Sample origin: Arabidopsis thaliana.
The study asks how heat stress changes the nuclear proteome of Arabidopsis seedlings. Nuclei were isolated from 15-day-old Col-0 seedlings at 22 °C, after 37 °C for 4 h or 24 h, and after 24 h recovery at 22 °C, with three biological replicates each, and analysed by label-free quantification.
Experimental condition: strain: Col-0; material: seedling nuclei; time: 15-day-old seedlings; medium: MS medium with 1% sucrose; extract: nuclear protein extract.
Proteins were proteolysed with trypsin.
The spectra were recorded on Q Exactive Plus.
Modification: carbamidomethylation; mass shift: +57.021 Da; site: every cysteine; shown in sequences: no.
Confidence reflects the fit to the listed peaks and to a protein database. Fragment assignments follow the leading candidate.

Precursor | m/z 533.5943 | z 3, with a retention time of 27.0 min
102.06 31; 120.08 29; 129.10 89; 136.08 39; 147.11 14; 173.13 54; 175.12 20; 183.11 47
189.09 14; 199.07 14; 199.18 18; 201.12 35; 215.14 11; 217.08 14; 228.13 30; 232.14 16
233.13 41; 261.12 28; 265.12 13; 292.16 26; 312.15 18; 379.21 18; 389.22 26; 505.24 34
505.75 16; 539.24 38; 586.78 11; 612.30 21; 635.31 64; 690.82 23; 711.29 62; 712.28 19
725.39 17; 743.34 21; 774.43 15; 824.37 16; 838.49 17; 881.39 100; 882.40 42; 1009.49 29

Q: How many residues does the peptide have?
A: 14 residues.

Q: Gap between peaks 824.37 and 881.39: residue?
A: The difference is 57.02, which corresponds to glycine (G), residue mass 57.02.

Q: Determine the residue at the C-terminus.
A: That is arginine (R).

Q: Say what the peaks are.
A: 175.12 -> y1+ +R, 232.14 -> y2+ +G, 379.21 -> y3+ +F, 539.24 -> y4+ +C, 711.29 -> y6+ +GD, 824.37 -> y7+ +I, 881.39 -> y8+ +G, 1009.49 -> y9+ +K, 505.24 -> y9++, 586.78 -> y10++ +Y, 635.31 -> y11++ +P, 743.34 -> y13++ +SE, 201.12 -> b2+ +LS, 690.82 -> y12-H2O++, 183.11 -> b2-H2O+, 312.15 -> b3-H2O+, 173.13 -> a2+, 189.09 -> int(SE-CO), 199.07 -> int(SE-H2O), 217.08 -> int(SE), 228.13 -> int(GIG), 233.13 -> int(PY-CO), 261.12 -> int(PY), 292.16 -> int(YK), 389.22 -> int(PYK), 102.06 -> Imm-E, 120.08 -> Imm-F, 136.08 -> Imm-Y

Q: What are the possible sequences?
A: LSEPYKGIGDCFGR - secure, 99%